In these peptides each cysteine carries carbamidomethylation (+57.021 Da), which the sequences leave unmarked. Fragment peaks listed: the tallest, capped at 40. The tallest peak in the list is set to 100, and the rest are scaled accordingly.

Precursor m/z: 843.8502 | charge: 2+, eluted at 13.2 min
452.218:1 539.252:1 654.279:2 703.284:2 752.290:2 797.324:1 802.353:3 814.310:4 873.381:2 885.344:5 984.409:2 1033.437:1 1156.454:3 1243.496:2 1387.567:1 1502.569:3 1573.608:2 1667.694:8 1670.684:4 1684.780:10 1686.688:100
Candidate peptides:
  IADGSSGDVACDSYNR (confidence 99%)
PTMs: only the fixed ones; Chemical formula: C66H103N21O29S; Calculated mass: 1685.6951 Da; Precursor error: -5.5 ppm; Neutral mass: 1685.686 Da; Order not shown by the fragments: D3-S5, G7-D8, Y14-R16
Fragment annotation:
y3 452.218
y4 539.252
y5 654.279
y6 814.310
y7 885.344
y8 984.409
y10 1156.454
y11 1243.496
y14 1502.569
y15 1573.608
b8 703.284
b9 802.353
b10 873.381
prec 1686.688

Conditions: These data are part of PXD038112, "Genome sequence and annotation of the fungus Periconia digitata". The sample was obtained from Periconia digitata. Sample details: strain: Y3 (CNCM I-4278); material: mycelium. Digest: trypsin. Spectra from timsTOF Pro.